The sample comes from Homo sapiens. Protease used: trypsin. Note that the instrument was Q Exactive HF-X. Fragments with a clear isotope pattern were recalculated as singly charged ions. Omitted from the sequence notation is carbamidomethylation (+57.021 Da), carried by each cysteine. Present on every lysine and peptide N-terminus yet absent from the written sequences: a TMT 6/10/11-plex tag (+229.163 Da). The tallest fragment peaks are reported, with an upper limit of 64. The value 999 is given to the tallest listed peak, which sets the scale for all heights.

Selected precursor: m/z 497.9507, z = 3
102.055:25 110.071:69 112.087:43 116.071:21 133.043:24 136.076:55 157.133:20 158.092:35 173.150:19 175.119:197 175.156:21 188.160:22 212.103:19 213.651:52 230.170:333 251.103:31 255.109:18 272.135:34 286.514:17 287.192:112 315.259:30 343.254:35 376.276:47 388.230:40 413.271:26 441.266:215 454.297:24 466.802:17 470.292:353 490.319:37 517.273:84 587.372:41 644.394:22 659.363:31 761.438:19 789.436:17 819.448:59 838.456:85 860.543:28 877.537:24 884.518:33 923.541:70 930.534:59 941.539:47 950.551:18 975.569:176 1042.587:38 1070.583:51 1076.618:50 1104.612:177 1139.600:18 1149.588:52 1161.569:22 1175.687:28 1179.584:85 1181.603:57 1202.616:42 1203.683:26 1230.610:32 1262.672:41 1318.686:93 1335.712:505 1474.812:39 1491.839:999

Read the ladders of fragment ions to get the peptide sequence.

Precursor record: m/z 497.9507 | charge 3+ | neutral mass 1490.830 Da.

The y series is read from the C-terminus and starts from water plus a proton (19.018):
y1 175.119: +156.101 = R
y3 388.230: +213.111 = a gap that may be G + R, or N + V (this step gives no order)
y4 517.273: +129.043 = E
y? 1149.588: +632.315 = a gap, not read here
Last y ion to MH+: 342.25 = L/I with the terminal +229.16

b ladder from the N-terminus, baseline proton = 1.007:
b1 343.254: +342.247 = L/I with the terminal +229.16
b3 860.543: +517.289 = a gap that may be C(+57.02) + K(+229.16) (this step gives no order)
b4 975.569: +115.026 = D
b5 1104.612: +129.043 = E
b6 1203.683: +99.071 = V
MH+ less water exceeds the last b ion by 270.14, corresponding to a gap that may be N + R (this step gives no order)

The complement of y 175.119 lies 114.04 from b 1203.683: N

Sequence with mass gaps: L(517.289 Da)DEVNR. Read L as L or I.

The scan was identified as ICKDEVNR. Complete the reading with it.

- C(+57.02)K(+229.16): calculated 517.289, observed 517.289
Total: 1490.828 Da calculated, 1490.830 Da from the precursor.

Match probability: 0.99
Matched peaks: 102.055 -> imm. E; 112.087 -> imm. R-NH3; 133.043 -> imm. C(cam); 158.092 -> y1-NH3; 175.119 -> y1; 230.170 -> whole tag; 272.135 -> y2-NH3; 315.259 -> a1; 343.254 -> b1; 388.230 -> y3; 517.273 -> y4; 659.363 -> b7^2; 860.543 -> b3; 975.569 -> b4; 1076.618 -> a5; 1104.612 -> b5; 1149.588 -> y7; 1175.687 -> a6; 1203.683 -> b6; 1491.839 -> p